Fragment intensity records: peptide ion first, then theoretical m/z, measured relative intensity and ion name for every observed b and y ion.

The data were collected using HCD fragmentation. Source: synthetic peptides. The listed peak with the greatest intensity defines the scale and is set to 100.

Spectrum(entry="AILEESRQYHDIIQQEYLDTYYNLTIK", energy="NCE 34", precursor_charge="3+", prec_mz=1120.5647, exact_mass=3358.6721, ms2={147.113: (8, "y(1)"), 185.128: (14, "b(2)"), 260.197: (6, "y(2)"), 298.213: (5, "b(3)"), 361.245: (11, "y(3)"), 427.255: (2, "b(4)"), 474.329: (6, "y(4)"), 556.298: (1, "b(5)"), 588.372: (9, "y(5)"), 614.309: (8, "b(10)^2"), 671.823: (100, "b(11)^2"), 728.365: (25, "b(12)^2"), 751.435: (9, "y(6)"), 784.907: (11, "b(13)^2"), 799.431: (4, "b(7)"), 848.936: (8, "b(14)^2"), 912.966: (5, "b(15)^2"), 914.498: (5, "y(7)"), 927.489: (6, "b(8)"), 977.487: (9, "b(16)^2"), 1015.546: (8, "y(8)"), 1059.019: (4, "b(17)^2"), 1090.553: (15, "b(9)"), 1115.561: (3, "b(18)^2"), 1130.573: (10, "y(9)"), 1173.074: (1, "b(19)^2"), 1223.598: (1, "b(20)^2"), 1227.612: (5, "b(10)"), 1243.657: (6, "y(10)"), 1342.639: (12, "b(11)"), 1386.661: (1, "b(22)^2"), 1406.720: (6, "y(11)"), 1455.723: (6, "b(12)"), 1535.763: (3, "y(12)"), 1568.807: (6, "b(13)"), 1663.821: (2, "y(13)"), 1696.865: (2, "b(14)"), 1791.880: (1, "y(14)")})

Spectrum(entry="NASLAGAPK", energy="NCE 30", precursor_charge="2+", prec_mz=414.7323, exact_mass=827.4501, ms2={147.113: (48, "y(1)"), 186.087: (24, "b(2)"), 244.166: (100, "y(2)"), 315.203: (6, "y(3)"), 372.224: (19, "y(4)"), 443.261: (23, "y(5)"), 556.345: (10, "y(6)"), 643.377: (33, "y(7)"), 714.414: (18, "y(8)")})

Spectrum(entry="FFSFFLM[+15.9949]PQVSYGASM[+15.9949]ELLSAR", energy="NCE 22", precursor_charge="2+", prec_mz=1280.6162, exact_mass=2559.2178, ms2={175.119: (6, "y(1)"), 246.156: (4, "y(2)"), 333.188: (12, "y(3)"), 446.272: (4, "y(4)"), 529.245: (1, "b(4)"), 559.356: (2, "y(5)"), 676.313: (5, "b(5)"), 688.399: (1, "y(6)"), 812.904: (4, "y(15)^2"), 886.421: (7, "y(16)^2"), 922.466: (7, "y(8)"), 936.432: (45, "b(7)"), 942.963: (5, "y(17)^2"), 993.503: (1, "y(9)"), 1016.498: (10, "y(18)^2"), 1033.485: (1, "b(8)"), 1050.525: (15, "y(10)"), 1090.032: (8, "y(19)^2"), 1133.548: (10, "y(20)^2"), 1161.544: (3, "b(9)"), 1213.588: (10, "y(11)"), 1260.612: (17, "b(10)"), 1300.620: (29, "y(12)"), 1347.644: (4, "b(11)"), 1399.689: (6, "y(13)"), 1510.708: (4, "b(12)"), 1527.747: (1, "y(14)"), 1624.800: (100, "y(15)"), 1638.766: (3, "b(14)"), 1771.835: (17, "y(16)"), 1884.919: (5, "y(17)")})

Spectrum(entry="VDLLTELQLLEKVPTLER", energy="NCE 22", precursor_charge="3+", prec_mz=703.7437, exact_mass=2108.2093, ms2={215.103: (16, "b(2)"), 308.177: (6, "y(5)^2"), 328.187: (25, "b(3)"), 441.271: (17, "b(4)"), 542.318: (5, "b(5)"), 615.346: (58, "y(5)"), 698.408: (42, "b(12)^2"), 719.935: (12, "y(12)^2"), 747.943: (10, "b(13)^2"), 784.445: (18, "b(7)"), 784.456: (18, "y(13)^2"), 834.980: (100, "y(14)^2"), 891.522: (49, "y(15)^2"), 948.064: (34, "y(16)^2"), 1005.578: (17, "y(17)^2"), 1267.714: (6, "b(11)")})

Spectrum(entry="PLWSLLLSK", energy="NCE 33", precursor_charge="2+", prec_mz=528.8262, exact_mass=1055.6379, ms2={147.113: (10, "y(1)"), 211.144: (38, "b(2)"), 234.145: (21, "y(2)"), 347.229: (17, "y(3)"), 397.223: (6, "b(3)"), 460.313: (12, "y(4)"), 484.255: (4, "b(4)"), 573.397: (10, "y(5)"), 597.340: (5, "b(5)"), 660.429: (36, "y(6)"), 710.424: (7, "b(6)"), 823.508: (2, "b(7)"), 846.508: (100, "y(7)"), 910.540: (1, "b(8)"), 959.592: (33, "y(8)")})

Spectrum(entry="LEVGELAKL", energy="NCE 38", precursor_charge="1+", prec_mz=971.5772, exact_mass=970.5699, ms2={243.134: (100, "b(2)"), 260.197: (35, "y(2)"), 331.234: (15, "y(3)"), 342.202: (8, "b(3)"), 399.224: (20, "b(4)"), 444.318: (5, "y(4)"), 528.266: (15, "b(5)"), 630.382: (5, "y(6)")})